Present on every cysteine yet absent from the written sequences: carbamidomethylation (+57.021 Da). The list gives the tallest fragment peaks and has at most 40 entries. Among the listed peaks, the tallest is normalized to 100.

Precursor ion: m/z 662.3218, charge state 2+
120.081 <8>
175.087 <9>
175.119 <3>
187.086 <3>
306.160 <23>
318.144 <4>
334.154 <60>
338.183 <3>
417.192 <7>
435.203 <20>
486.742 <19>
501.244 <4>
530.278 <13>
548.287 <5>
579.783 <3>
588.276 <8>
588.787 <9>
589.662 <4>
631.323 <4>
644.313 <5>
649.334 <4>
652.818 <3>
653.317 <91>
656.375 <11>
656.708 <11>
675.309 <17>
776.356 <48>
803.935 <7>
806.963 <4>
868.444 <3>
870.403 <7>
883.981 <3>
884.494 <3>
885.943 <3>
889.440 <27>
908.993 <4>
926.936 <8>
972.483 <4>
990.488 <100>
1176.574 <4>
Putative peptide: FWTITSSYYR (confidence 0.99)
Precursor mass error: -0.4 ppm | Share of listed intensity explained: 84% | Cleavages seen: 9 of 9
Explained peaks:
m/z 120.081: immonium F
m/z 175.119: y1+
m/z 306.160: a2+
m/z 334.154: b2+
m/z 338.183: y2+
m/z 417.192: b3-H2O+
m/z 435.203: b3+
m/z 486.742: y8-H2O++
m/z 501.244: y3+
m/z 530.278: b4-H2O+
m/z 548.287: b4+
m/z 579.783: y9-H2O++
m/z 588.276: y4+
m/z 588.787: y9++
m/z 631.323: b5-H2O+
m/z 649.334: b5+
m/z 653.317: precursor-H2O++
m/z 675.309: y5+
m/z 776.356: y6+
m/z 889.440: y7+
m/z 972.483: y8-H2O+
m/z 990.488: y8+
m/z 1176.574: y9+

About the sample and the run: Recorded for this sample: run type: standard. Frag. method: HCD. Origin: chemical peptide synthesis.